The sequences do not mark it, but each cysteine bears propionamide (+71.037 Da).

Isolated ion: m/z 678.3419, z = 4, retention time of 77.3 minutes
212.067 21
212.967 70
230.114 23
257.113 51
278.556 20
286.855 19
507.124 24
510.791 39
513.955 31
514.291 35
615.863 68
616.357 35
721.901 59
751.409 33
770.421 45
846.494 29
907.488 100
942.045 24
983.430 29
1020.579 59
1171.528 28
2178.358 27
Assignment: SSWWAHVEMGPPDPILGVTEAFKR
Match confidence: very likely
Mods: none
Chemical formula: C125H184N32O34S
Error: +0.4 ppm
Share of listed intensity explained: 57%
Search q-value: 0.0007
Measured neutral mass: 2709.338 Da
Termini: one end was not made by the enzyme
Identified fragments: 510.791 (y9++), 513.955 (y14+++), 514.291 (y14+++ 13C), 615.863 (y11++), 721.901 (y13++), 751.409 (y6), 770.421 (y14++), 907.488 (y8), 983.430 (b8), 1020.579 (y9)

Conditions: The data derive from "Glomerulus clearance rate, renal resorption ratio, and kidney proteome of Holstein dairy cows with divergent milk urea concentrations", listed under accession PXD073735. Species of origin: Bos taurus. Conditions of this sample: strain: German Holstein; material: kidney cortex and medulla; medium: total mixed ration, 15% crude protein. Digestion protease: trypsin. MS used: Q Exactive HF.